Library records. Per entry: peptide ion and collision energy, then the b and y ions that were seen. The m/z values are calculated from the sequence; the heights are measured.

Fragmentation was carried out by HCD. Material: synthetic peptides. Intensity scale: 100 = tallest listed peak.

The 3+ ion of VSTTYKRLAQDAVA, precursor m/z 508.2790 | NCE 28
187.108 12 b2
189.123 23 y2
288.155 1 b3
389.203 2 b4
422.238 7 y8 2+
510.795 1 b9 2+
552.266 2 b5
632.338 52 b11 2+
667.857 100 b12 2+
668.865 16 y12 2+
680.361 2 b6
712.381 5 y13 2+
717.391 31 b13 2+
836.462 1 b7
1020.584 1 b9
1334.706 2 b12

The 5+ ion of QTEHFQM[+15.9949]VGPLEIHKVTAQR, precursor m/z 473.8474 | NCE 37
175.119 23 y1
230.114 5 b2
280.500 4 y7 3+
303.178 10 y2
318.194 2 y8 3+
322.145 7 b5 2+
351.716 8 y6 2+
361.209 3 y9 3+
374.215 25 y3
386.175 17 b6 2+
420.246 66 y7 2+
431.254 10 y11 3+
450.261 2 y12 3+
459.692 16 b7 2+
475.262 62 y4
476.788 17 y8 2+
496.215 5 b4
532.296 18 y14 3+
537.737 3 b9 2+
541.309 21 y9 2+
574.331 100 y5
597.851 33 y10 2+
643.283 32 b5
646.378 17 y11 2+
674.888 17 y12 2+
702.426 86 y6
771.342 8 b6
839.485 41 y7
918.377 3 b7
952.569 11 y8
1074.467 2 b9
1081.611 7 y9
1194.695 2 y10

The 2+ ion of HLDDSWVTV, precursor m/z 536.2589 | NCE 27
110.071 4 Imm-H
118.086 17 y1
219.134 100 y2
251.150 8 b2
377.661 6 b6 2+
427.196 7 b7 2+
477.719 28 b8 2+
568.236 7 b5
754.315 69 b6
853.384 85 b7
954.432 11 b8

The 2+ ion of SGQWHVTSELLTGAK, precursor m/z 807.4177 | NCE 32
145.061 7 b2
147.113 25 y1
218.150 15 y2
273.119 45 b3
275.171 40 y3
376.219 60 y4
459.199 17 b4
489.303 20 y5
506.728 6 b9 2+
563.270 9 b10 2+
578.322 52 y11 2+
596.258 63 b5
602.387 16 y6
619.812 2 b11 2+
670.336 3 b12 2+
671.362 22 y12 2+
695.326 54 b6
698.846 2 b13 2+
731.430 7 y7
734.365 1 b14 2+
735.391 3 y13 2+
763.902 5 y14 2+
796.374 12 b7
818.462 23 y8
883.406 4 b8
919.509 100 y9
1012.448 24 b9
1018.578 76 y10
1125.532 32 b10
1155.637 55 y11
1238.616 12 b11
1339.664 4 b12
1341.716 12 y12
1396.686 3 b13
1467.723 4 b14

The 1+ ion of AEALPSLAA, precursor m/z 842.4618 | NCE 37
161.092 9 y2
201.087 100 b2
272.124 100 b3
274.176 7 y3
361.208 3 y4
385.208 5 b4
458.261 23 y5
569.293 5 b6
571.345 1 y6
682.377 1 b7